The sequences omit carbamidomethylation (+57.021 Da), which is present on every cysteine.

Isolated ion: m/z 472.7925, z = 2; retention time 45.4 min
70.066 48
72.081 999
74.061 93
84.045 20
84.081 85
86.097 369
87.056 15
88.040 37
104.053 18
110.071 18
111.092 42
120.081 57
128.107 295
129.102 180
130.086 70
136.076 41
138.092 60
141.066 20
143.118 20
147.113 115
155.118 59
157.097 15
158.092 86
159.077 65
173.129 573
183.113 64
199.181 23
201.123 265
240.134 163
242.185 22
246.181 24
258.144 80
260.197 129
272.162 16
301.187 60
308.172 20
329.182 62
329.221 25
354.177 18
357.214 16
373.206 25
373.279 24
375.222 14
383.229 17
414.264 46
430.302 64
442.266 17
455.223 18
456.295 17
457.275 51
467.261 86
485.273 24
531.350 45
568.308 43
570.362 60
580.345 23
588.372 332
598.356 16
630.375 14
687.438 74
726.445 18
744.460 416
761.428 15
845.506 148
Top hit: VTGVGTGILK
How sure: 99%
Next best: none close
PTMs: none
Precursor mass error: +0.2 ppm
Explained intensity: 77%
Bond coverage: 9 of 9
Measured neutral mass: 943.570 Da
What each peak is: 72.081 Imm-V, 74.061 Imm-T, 84.081 Imm-K-NH3, 86.097 Imm-L/I, 129.102 y1-H2O, 130.086 y1-NH3, 141.066 int. TG-H2O, 147.113 y1, 157.097 int. GV, 159.077 int. TG, 173.129 a2, 183.113 b2-H2O, 201.123 b2, 240.134 b3-H2O, 242.185 y2-H2O, 258.144 b3, 260.197 y2, 272.162 int. TGI, 329.182 int. GTGI, 329.221 a4, 357.214 b4, 373.279 y3, 430.302 y4, 531.350 y5, 570.362 y6-H2O, 588.372 y6, 687.438 y7, 726.445 y8-H2O, 744.460 y8, 845.506 y9

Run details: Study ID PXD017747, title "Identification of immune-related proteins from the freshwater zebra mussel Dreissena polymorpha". The sample analysed here came from Dreissena polymorpha. Digestion of the proteins employed trypsin. Measurements were performed with Q Exactive HF as the instrument.